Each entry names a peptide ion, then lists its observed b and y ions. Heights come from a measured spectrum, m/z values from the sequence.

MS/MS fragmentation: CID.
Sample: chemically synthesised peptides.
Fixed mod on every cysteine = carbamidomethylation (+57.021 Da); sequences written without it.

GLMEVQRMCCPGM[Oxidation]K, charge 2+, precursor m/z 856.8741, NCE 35
294.148 <23> "y2"
302.153 <32> "b3"
351.170 <47> "y3"
431.196 <57> "b4"
448.222 <444> "y4"
450.166 <102> "y7^2+"
473.236 <41> "b8^2+"
528.216 <35> "y8^2+"
530.264 <139> "b5"
553.251 <124> "b9^2+"
592.246 <25> "y9^2+"
608.253 <258> "y5"
633.267 <49> "b10^2+"
641.780 <215> "y10^2+"
658.323 <93> "b6"
681.793 <115> "b11^2+"
706.301 <226> "y11^2+"
710.304 <591> "b12^2+"
768.284 <358> "y6"
771.821 <327> "y12^2+"
783.821 <147> "b13^2+"
814.424 <411> "b7"
828.363 <426> "y13^2+"
899.324 <162> "y7"
945.464 <204> "b8"
1055.425 <166> "y8"
1105.495 <478> "b9"
1183.484 <161> "y9"
1265.526 <999> "b10"
1282.552 <63> "y10"
1362.578 <19> "b11"
1411.595 <41> "y11"
1419.600 <106> "b12"
1566.635 <92> "b13"

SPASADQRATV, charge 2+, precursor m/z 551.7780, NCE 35
185.092 <106> "b2"
219.134 <164> "y2"
256.129 <138> "b3"
290.171 <26> "y3"
343.161 <95> "b4"
345.182 <4> "y6^2+"
407.196 <44> "b8^2+"
414.198 <68> "b5"
424.217 <33> "y8^2+"
442.715 <205> "b9^2+"
446.272 <31> "y4"
459.736 <93> "y9^2+"
493.239 <999> "b10^2+"
508.262 <161> "y10^2+"
529.225 <335> "b6"
574.331 <288> "y5"
689.358 <335> "y6"
760.395 <219> "y7"
813.385 <77> "b8"
847.427 <316> "y8"
884.422 <373> "b9"
918.464 <175> "y9"
985.470 <31> "b10"

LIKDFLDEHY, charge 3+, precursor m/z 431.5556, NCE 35
178.139 <1> "b3^2+"
182.081 <15> "y1"
224.595 <1> "y3^2+"
227.175 <77> "b2"
282.108 <30> "y4^2+"
309.186 <7> "b5^2+"
319.140 <18> "y2"
338.650 <40> "y5^2+"
355.270 <3> "b3"
365.729 <109> "b6^2+"
412.185 <7> "y6^2+"
423.242 <34> "b7^2+"
448.183 <59> "y3"
469.698 <1> "y7^2+"
470.297 <9> "b4"
533.746 <999> "y8^2+"
556.293 <41> "b9^2+"
563.210 <430> "y4"
590.288 <402> "y9^2+"
617.366 <93> "b5"
676.294 <21> "y5"
730.450 <11> "b6"
823.362 <5> "y6"
845.477 <2> "b7"
938.389 <18> "y7"
974.519 <2> "b8"

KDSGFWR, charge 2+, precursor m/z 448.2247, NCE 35
175.119 <25> "y1"
244.129 <46> "b2"
283.148 <3> "y4^2+"
326.664 <3> "y5^2+"
331.161 <10> "b3"
361.169 <44> "b6^2+"
361.198 <44> "y2"
384.177 <3> "y6^2+"
388.183 <3> "b4"
508.267 <28> "y3"
535.251 <10> "b5"
565.288 <79> "y4"
652.320 <469> "y5"
721.330 <30> "b6"
767.347 <999> "y6"

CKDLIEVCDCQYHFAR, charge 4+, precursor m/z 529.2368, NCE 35
175.119 <7> "y1"
177.433 <1> "y4^3+"
197.116 <3> "y3^2+"
202.584 <4> "b3^2+"
246.156 <3> "y2"
259.126 <5> "b4^2+"
265.645 <4> "y4^2+"
274.473 <1> "y6^3+"
289.133 <6> "b2"
315.668 <101> "b5^2+"
327.817 <8> "y7^3+"
347.177 <7> "y5^2+"
366.159 <122> "y8^3+"
380.189 <237> "b6^2+"
393.224 <17> "y3"
404.160 <4> "b3"
411.206 <14> "y6^2+"
419.503 <242> "y9^3+"
429.723 <321> "b7^2+"
491.222 <62> "y7^2+"
495.540 <151> "y11^3+"
509.738 <77> "b8^2+"
517.244 <136> "b4"
548.735 <305> "y8^2+"
567.252 <25> "b9^2+"
574.574 <2> "b13^3+"
609.271 <4> "y14^3+"
623.597 <16> "b14^3+"
628.750 <999> "y9^2+"
630.328 <488> "b5"
647.267 <16> "b10^2+"
647.276 <16> "b15^3+"
678.285 <594> "y10^2+"
693.347 <308> "y5"
742.806 <487> "y11^2+"
759.371 <205> "b6"
792.828 <2> "b12^2+"
799.348 <3> "y12^2+"
821.405 <1> "y6"
855.890 <2> "y13^2+"
858.439 <46> "b7"
861.358 <2> "b13^2+"
913.403 <1> "y14^2+"
970.410 <1> "b15^2+"
981.436 <2> "y7"
1018.470 <1> "b8"
1256.494 <1> "y9"

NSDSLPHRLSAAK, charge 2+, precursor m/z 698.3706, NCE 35
202.082 <30> "b2"
218.150 <27> "y2"
289.187 <658> "y3"
317.109 <28> "b3"
323.206 <30> "y6^2+"
376.172 <110> "b7^2+"
376.219 <110> "y4"
404.141 <148> "b4"
440.262 <196> "y8^2+"
454.223 <93> "b8^2+"
489.303 <303> "y5"
510.765 <118> "b9^2+"
517.225 <145> "b5"
540.320 <797> "y10^2+"
554.281 <107> "b10^2+"
589.799 <101> "b11^2+"
597.833 <186> "y11^2+"
614.278 <123> "b6"
625.318 <402> "b12^2+"
641.349 <141> "y12^2+"
645.404 <375> "y6"
751.337 <306> "b7"
782.463 <83> "y7"
879.516 <999> "y8"
907.438 <117> "b8"
992.600 <95> "y9"
1020.522 <263> "b9"
1079.632 <77> "y10"
1107.554 <167> "b10"
1178.591 <91> "b11"
1194.659 <59> "y11"
1249.628 <190> "b12"

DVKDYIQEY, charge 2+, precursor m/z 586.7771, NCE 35
182.081 <218> "y1"
215.103 <96> "b2"
229.616 <6> "b4^2+"
311.124 <292> "y2"
311.148 <292> "b5^2+"
343.198 <81> "b3"
367.690 <2> "b6^2+"
431.719 <89> "b7^2+"
439.182 <548> "y3"
458.225 <54> "b4"
479.729 <11> "y7^2+"
496.240 <565> "b8^2+"
529.264 <19> "y8^2+"
552.266 <151> "y4"
621.288 <184> "b5"
715.330 <45> "y5"
734.372 <845> "b6"
830.357 <193> "y6"
862.430 <999> "b7"
958.452 <314> "y7"
991.473 <817> "b8"

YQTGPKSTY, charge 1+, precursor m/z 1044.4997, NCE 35
370.161 <37> "y3"
393.177 <3> "b3"
450.198 <24> "b4"
498.256 <44> "y4"
547.251 <15> "b5"
595.309 <451> "y5"
652.330 <441> "y6"
675.346 <276> "b6"
753.378 <999> "y7"
762.378 <355> "b7"
863.426 <448> "b8"
881.436 <73> "y8"

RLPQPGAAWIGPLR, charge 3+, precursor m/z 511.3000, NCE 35
144.605 <1> "y2^2+"
175.119 <13> "y1"
184.126 <1> "b3^2+"
193.132 <4> "y3^2+"
221.642 <1> "y4^2+"
248.156 <4> "b4^2+"
270.192 <4> "b2"
278.184 <26> "y5^2+"
288.203 <6> "y2"
296.682 <6> "b5^2+"
325.193 <18> "b6^2+"
360.711 <98> "b7^2+"
367.245 <3> "b3"
371.224 <73> "y6^2+"
385.256 <214> "y3"
396.230 <273> "b8^2+"
406.742 <29> "y7^2+"
442.261 <905> "y8^2+"
442.277 <905> "y4"
470.772 <9> "y9^2+"
489.269 <502> "b9^2+"
495.304 <66> "b4"
519.298 <56> "y10^2+"
545.811 <999> "b10^2+"
555.361 <297> "y5"
574.322 <299> "b11^2+"
583.327 <2> "y11^2+"
592.357 <12> "b5"
631.854 <10> "y12^2+"
649.378 <23> "b6"
679.391 <34> "b13^2+"
688.396 <6> "y13^2+"
720.415 <34> "b7"
741.441 <119> "y6"
791.452 <69> "b8"
812.478 <38> "y7"
883.515 <10> "y8"
940.536 <3> "y9"
977.532 <37> "b9"
1037.589 <3> "y10"
1147.637 <2> "b11"

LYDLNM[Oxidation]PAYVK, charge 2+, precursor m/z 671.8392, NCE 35
246.181 <133> "y2"
277.155 <164> "b2"
289.171 <3> "y5^2+"
362.689 <3> "y6^2+"
392.182 <411> "b3"
409.245 <158> "y3"
419.710 <29> "y7^2+"
476.252 <23> "y8^2+"
480.282 <17> "y4"
505.266 <91> "b4"
533.766 <146> "y9^2+"
577.334 <798> "y5"
615.297 <242> "y10^2+"
619.309 <140> "b5"
724.370 <285> "y6"
766.344 <246> "b6"
838.413 <655> "y7"
863.397 <5> "b7"
934.434 <92> "b8"
951.497 <274> "y8"
1066.524 <999> "y9"
1097.497 <204> "b9"
1196.566 <174> "b10"
1229.587 <33> "y10"

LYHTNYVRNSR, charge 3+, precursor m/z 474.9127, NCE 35
175.119 <14> "y1"
207.610 <22> "b3^2+"
258.134 <8> "b4^2+"
262.151 <8> "y2"
277.155 <114> "b2"
315.156 <4> "b5^2+"
316.185 <20> "y5^2+"
376.194 <24> "y3"
414.214 <150> "b3"
454.738 <126> "y7^2+"
505.262 <559> "y8^2+"
515.261 <26> "b4"
524.272 <4> "b8^2+"
532.295 <7> "y4"
573.792 <999> "y9^2+"
629.304 <18> "b5"
631.363 <2> "y5"
655.323 <225> "y10^2+"
792.367 <6> "b6"
794.427 <3> "y6"
891.436 <1> "b7"
908.470 <2> "y7"

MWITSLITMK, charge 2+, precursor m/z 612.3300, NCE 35
278.153 <11> "y2"
303.188 <1> "y5^2+"
318.127 <496> "b2"
379.201 <107> "y3"
397.228 <2> "y7^2+"
431.211 <152> "b3"
492.285 <74> "y4"
532.259 <59> "b4"
546.810 <36> "y9^2+"
605.369 <50> "y5"
619.291 <4> "b5"
692.401 <152> "y6"
732.375 <34> "b6"
793.449 <495> "y7"
845.459 <62> "b7"
906.533 <999> "y8"
946.507 <17> "b8"
1077.547 <9> "b9"
1092.612 <91> "y9"

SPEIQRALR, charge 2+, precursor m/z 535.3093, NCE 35
175.119 <310> "y1"
185.092 <96> "b2"
258.174 <4> "y4^2+"
288.203 <68> "y2"
314.135 <254> "b3"
322.204 <26> "y5^2+"
356.193 <32> "b6^2+"
359.240 <222> "y3"
378.746 <999> "y6^2+"
391.711 <43> "b7^2+"
427.219 <72> "b4"
443.267 <298> "y7^2+"
448.253 <48> "b8^2+"
491.793 <277> "y8^2+"
515.341 <53> "y4"
555.277 <30> "b5"
643.400 <51> "y5"
711.378 <123> "b6"
756.484 <51> "y6"
782.416 <119> "b7"
885.526 <18> "y7"
895.500 <512> "b8"
982.579 <1> "y8"